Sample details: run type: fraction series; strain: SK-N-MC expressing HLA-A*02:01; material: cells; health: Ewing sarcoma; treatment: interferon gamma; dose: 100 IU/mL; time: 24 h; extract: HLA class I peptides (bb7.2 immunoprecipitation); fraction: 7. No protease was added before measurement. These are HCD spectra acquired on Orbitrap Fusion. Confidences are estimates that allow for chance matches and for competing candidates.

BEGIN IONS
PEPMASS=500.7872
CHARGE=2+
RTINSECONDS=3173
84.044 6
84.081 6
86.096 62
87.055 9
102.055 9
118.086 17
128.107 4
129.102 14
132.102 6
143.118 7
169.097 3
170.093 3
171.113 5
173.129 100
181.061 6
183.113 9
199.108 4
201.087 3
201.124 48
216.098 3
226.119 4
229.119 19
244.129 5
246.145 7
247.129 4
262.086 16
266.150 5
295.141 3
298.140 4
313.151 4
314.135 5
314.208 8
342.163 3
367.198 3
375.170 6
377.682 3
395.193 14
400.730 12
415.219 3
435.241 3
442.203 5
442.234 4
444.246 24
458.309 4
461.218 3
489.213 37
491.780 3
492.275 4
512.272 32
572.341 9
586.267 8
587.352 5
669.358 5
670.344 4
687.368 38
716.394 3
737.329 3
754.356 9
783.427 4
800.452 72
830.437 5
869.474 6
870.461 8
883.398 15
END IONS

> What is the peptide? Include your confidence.
SLIDKPTNL
Match confidence: 99%

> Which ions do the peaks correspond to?
132.102 y1
246.145 y2
444.246 y4
572.341 y5
687.368 y6
800.452 y7
400.730 y7++
201.124 b2
314.208 b3
869.474 b8
435.241 b8++
229.119 y2-NH3
669.358 y6-H2O
670.344 y6-NH3
783.427 y7-NH3
183.113 b2-H2O
173.129 a2
491.780 prec-H2O++
492.275 prec-NH3++
171.113 internal PT-CO
199.108 internal PT
216.098 internal TN
244.129 internal DK
295.141 internal PTN-H2O
313.151 internal PTN
84.081 immonium K-NH3
86.096 immonium L/I
87.055 immonium N
Apparently also in the isolation window: NM(ox)LNPPAEV, charge 2, m/z 500.74; its peaks: y1 118.086, y2 247.129, b2 262.086, b3 375.170, y4 415.219, b4 489.213, y5 512.272, b5 586.267, b7 754.356, b8 883.398